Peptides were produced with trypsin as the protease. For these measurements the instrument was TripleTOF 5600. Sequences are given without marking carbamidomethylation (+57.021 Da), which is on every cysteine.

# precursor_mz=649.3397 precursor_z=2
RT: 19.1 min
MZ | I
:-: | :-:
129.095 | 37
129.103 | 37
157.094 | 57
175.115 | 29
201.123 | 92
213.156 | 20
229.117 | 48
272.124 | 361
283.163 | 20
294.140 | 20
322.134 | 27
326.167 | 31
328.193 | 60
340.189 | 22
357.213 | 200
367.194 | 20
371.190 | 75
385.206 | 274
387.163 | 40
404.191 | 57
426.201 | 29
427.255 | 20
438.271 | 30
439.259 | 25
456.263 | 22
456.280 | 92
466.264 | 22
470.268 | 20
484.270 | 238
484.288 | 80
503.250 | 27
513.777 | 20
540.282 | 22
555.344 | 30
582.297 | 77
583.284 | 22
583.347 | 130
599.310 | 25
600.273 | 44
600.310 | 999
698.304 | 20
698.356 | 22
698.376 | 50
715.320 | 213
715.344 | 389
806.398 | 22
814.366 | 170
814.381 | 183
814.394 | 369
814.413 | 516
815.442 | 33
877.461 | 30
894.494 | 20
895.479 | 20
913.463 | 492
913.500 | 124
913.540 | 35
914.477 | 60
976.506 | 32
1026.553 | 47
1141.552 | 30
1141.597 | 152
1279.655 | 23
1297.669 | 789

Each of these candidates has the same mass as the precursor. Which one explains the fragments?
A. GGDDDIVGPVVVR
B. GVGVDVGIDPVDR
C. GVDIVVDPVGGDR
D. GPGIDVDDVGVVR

Answer: C
In terms of matched b and y ions, the counts are 0 for A, 2 for B, 16 for C and 0 for D.

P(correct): 99%
Fragment assignments: 129.103 a2, 157.094 b2, 201.123 internal DI-CO, 229.117 internal DI, 272.124 b3, 357.213 a4, 367.194 b4-H2O, 385.206 b4, 387.163 y4-NH3, 404.191 y4, 426.201 internal PVGGD, 427.255 internal VDIV, 456.280 a5, 466.264 b5-H2O, 484.270 b5, 503.250 y5, 513.777 y10++, 582.297 y6-H2O, 583.284 y6-NH3, 583.347 b6, 600.310 y6, 698.304 y7-NH3, 698.376 b7, 715.344 y7, 814.413 y8, 894.494 b9, 895.479 y9-H2O, 913.463 y9, 1026.553 y10, 1141.597 y11, 1297.669 p